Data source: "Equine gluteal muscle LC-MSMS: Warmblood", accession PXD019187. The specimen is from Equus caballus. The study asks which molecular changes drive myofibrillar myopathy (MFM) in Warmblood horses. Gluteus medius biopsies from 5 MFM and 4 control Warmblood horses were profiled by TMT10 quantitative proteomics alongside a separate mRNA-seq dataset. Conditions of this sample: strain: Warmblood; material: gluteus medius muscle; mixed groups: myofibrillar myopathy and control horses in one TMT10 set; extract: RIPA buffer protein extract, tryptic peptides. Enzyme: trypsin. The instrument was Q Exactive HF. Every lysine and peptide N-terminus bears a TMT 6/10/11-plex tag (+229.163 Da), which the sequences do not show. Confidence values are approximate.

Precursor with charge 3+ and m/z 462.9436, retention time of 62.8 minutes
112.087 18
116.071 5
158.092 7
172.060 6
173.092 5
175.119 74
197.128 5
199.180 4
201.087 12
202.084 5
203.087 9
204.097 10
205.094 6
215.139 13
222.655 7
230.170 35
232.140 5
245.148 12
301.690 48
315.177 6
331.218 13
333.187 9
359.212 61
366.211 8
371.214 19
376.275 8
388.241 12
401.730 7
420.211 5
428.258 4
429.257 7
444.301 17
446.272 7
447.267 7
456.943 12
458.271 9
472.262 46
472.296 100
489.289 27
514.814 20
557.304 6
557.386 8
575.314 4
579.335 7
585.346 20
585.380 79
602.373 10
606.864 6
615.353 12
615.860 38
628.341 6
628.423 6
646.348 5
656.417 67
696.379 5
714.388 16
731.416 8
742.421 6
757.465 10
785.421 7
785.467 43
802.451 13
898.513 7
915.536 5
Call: EILAELTGRR
Estimated confidence: 0.99
Mods: only the fixed ones; Molecular formula: C57[13C]4H108N17[15N]O18; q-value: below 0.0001; Observed mass: 1385.809 Da
Interpreted peaks: imm(R-NH3) (112.087), y1-NH3+ (158.092), internal AE-CO (173.092), y1+ (175.119), internal LT-H2O (197.128), internal AE (201.087), internal LT (215.139), intact tag (230.170), y4++ (245.148), y5++ (301.690), internal TGR (315.177), y2+ (331.218), b1+ (359.212), y6++ (366.211), y3-NH3+ (371.214), y3+ (388.241), y7++ (401.730), internal LTGR (428.258), a2+ (444.301), p-H2O+++ (456.943), y8++ (458.271), y4-NH3+ (472.262), b2+ (472.296), y4+ (489.289), y9++ (514.814), a3+ (557.386), y5-NH3+ (585.346), b3+ (585.380), y5+ (602.373), b9++ (606.864), a4+ (628.423), b4+ (656.417), y6-NH3+ (714.388), y6+ (731.416), a5+ (757.465), y7-NH3+ (785.421), b5+ (785.467), y7+ (802.451), y8-NH3+ (898.513), y8+ (915.536)